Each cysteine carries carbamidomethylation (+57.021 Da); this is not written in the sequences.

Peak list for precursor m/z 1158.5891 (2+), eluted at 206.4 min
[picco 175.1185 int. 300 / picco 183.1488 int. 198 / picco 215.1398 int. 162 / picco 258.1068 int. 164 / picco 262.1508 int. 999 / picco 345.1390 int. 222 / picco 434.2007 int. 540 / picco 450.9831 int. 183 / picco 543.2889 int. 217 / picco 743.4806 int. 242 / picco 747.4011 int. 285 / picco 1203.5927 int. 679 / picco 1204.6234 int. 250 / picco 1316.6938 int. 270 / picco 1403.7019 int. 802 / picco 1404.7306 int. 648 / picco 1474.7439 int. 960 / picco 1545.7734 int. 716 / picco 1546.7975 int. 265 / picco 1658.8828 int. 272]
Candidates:
  ELASQELAASINTLEQAIGDSR, 0.90
Elemental formula: C96H162N28O38; Mass error: +1.4 ppm; Share of listed intensity explained: 73%; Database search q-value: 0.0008; Measured neutral mass: 2315.164 Da; Order not shown by the fragments: E1-E6, N12-I18, G19-D20
What each peak is:
y1	175.1185
a2	215.1398
internal QE	258.1068
y2	262.1508
internal SQE	345.1390
y4	434.2007
y11	1203.5927
y12	1316.6938
y13	1403.7019
y14	1474.7439
y15	1545.7734
y16	1658.8828

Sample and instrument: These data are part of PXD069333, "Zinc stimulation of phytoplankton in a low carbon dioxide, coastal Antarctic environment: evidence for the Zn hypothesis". Proteins were digested with trypsin. The spectra were recorded on Orbitrap Fusion.